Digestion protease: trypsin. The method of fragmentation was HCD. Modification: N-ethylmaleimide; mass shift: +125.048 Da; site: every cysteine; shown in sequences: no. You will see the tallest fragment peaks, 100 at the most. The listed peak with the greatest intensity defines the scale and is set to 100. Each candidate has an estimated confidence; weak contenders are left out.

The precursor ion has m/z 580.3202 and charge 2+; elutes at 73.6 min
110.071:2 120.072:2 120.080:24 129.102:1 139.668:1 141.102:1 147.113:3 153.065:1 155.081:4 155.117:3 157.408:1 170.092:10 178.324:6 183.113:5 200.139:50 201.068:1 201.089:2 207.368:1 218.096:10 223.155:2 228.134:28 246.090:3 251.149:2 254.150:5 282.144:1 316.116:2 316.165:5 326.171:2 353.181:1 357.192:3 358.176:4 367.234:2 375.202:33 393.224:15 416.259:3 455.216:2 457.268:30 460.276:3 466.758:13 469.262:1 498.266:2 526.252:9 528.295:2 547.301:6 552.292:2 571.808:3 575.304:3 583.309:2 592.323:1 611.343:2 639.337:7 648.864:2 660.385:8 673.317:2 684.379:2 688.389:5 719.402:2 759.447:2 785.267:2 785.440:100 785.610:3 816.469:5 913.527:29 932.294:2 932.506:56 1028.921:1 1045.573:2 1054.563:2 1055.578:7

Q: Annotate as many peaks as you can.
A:
* 147.11 = y1 +K
* 460.28 = y4 +EAI
* 575.30 = y5 +D
* 688.39 = y6 +I
* 785.44 = y7 +P
* 393.22 = y7^2
* 932.51 = y8 +F
* 466.76 = y8^2
* 228.13 = b2 +NL
* 375.20 = b3 +F
* 129.10 = y1-H2O
* 357.19 = b3-H2O
* 358.18 = b3-NH3
* 200.14 = a2
* 571.81 = p-NH3^2
* 201.09 = internal EA
* 316.12 = internal DEA
* 326.17 = internal PID
* 455.22 = internal PIDE
* 526.25 = internal PIDEA
* 639.34 = internal PIDEAI
* 120.08 = imm(F)

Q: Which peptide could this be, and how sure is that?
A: NLFPIDEAIK
Match probability: 0.99

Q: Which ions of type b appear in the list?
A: b2 and b3.